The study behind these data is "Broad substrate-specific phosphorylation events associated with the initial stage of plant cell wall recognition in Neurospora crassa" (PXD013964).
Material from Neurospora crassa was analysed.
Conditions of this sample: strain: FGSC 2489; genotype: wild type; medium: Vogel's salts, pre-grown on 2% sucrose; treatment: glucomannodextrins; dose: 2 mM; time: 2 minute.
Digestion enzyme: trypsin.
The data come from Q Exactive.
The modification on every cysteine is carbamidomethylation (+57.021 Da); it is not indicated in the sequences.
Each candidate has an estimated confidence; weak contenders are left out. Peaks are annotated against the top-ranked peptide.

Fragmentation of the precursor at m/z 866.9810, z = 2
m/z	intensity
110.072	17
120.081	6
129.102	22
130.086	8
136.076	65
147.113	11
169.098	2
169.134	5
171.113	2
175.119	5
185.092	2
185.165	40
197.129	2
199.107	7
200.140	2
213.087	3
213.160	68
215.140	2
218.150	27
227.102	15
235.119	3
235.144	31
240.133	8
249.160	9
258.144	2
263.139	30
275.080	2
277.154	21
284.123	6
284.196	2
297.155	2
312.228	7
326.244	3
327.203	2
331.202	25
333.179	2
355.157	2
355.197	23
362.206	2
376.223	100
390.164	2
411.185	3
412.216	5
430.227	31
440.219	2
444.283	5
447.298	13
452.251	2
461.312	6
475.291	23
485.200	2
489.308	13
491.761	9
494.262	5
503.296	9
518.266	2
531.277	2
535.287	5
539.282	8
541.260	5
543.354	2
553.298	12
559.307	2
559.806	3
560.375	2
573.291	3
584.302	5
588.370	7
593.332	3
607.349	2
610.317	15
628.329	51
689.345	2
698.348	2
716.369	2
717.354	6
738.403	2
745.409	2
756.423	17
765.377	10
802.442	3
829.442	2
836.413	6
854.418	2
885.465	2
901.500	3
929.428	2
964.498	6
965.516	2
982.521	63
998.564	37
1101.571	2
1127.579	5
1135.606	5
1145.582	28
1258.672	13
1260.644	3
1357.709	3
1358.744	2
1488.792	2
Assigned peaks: 147.113 = y1 | 218.150 = y2 | 333.179 = y3 | 430.227 = y4 | 531.277 = y5 | 628.329 = y6 | 756.423 = y7 | 885.465 = y8 | 982.521 = y9 | 491.761 = y9 2+ | 1145.582 = y10 | 573.291 = y10 2+ | 1258.672 = y11 | 213.160 = b2 | 376.223 = b3 | 475.291 = b4 | 588.370 = b5 | 129.102 = y1-H2O | 130.086 = y1-NH3 | 200.140 = y2-H2O | 412.216 = y4-H2O | 610.317 = y6-H2O | 964.498 = y9-H2O | 1127.579 = y10-H2O | 593.332 = b10-NH3 2+ | 185.165 = a2 | 447.298 = a4 | 171.113 = internal PT-CO | 185.092 = internal PD-CO | 199.107 = internal PT | 213.087 = internal PD | 227.102 = internal PE | 235.144 = internal YV-CO | 240.133 = internal EK-H2O | 249.160 = internal LY-CO | 258.144 = internal EK | 263.139 = internal YV | 277.154 = internal LY | 284.123 = internal PDA | 327.203 = internal KPT | 355.197 = internal PEK | 390.164 = internal YPE | 411.185 = internal PTPD | 452.251 = internal PEKP | 489.308 = internal LYVL | 539.282 = internal YVLY | 553.298 = internal PEKPT | 136.076 = immonium Y
Top hit: VLYVLYPEKPTPDAK
Probability: 0.99
Other possibilities: n/a
PTMs: none | Error: +1.6 ppm | Share of listed intensity explained: 78% | Cleavages seen: 13 of 14 | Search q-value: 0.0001 | Species: Neurospora crassa